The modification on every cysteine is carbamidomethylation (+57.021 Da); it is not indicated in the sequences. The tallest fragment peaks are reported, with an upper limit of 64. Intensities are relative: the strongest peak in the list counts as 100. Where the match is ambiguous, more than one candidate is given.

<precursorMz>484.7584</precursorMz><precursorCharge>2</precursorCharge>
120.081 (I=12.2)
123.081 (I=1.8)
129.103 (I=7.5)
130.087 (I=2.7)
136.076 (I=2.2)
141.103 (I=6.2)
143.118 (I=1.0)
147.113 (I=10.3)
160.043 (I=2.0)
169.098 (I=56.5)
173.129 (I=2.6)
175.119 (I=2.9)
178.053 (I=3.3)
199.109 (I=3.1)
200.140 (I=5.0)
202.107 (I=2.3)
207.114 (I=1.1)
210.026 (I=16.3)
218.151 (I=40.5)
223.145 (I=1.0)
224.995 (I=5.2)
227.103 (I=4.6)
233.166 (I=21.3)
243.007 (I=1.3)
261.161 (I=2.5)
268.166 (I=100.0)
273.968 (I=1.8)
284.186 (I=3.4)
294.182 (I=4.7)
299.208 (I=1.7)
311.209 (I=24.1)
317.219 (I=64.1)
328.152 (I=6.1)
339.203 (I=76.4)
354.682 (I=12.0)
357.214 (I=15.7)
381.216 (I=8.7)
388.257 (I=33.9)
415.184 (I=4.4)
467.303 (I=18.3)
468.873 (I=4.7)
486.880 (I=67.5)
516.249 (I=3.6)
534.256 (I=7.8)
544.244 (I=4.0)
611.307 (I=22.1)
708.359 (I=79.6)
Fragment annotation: y1 147.113 | y2 294.182 | y3 381.216 | y5 611.307 | y6 708.359 | y6++ 354.682 | b2 261.161 | y1-H2O 129.103 | y1-NH3 130.087 | a2 233.166 | int. PET 328.152 | int. PETS 415.184 | imm. F 120.081
Sequence: FIPETSFK - secure
PTMs: none
Molecular formula: C47H69N9O13
Theoretical neutral mass: 967.5015 Da
Precursor error: +0.8 ppm
Intensity explained: 25%
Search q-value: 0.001
Protein: ER membrane protein complex subunit 3 (CHLRE_09g400400v5, A0A2K3DCV6)
Protein's organism: Chlamydomonas reinhardtii
Observed mass: 967.502 Da
Order taken from the database: F1-I2, E4-T5

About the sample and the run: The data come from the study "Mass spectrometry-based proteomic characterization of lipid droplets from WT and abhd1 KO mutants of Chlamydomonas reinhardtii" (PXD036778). Derived from Chlamydomonas reinhardtii. Lipid droplets were isolated from nitrogen-starved Chlamydomonas reinhardtii wild type and two abhd1 insertional knockout mutants. Label-free proteomics compares the LD protein composition between the mutants and wild type, with three replicates each. The sample: material: isolated lipid droplets; treatment: nitrogen starvation; genotype: abhd1-2 knockout. Digestion: trypsin. Run on Q Exactive HF.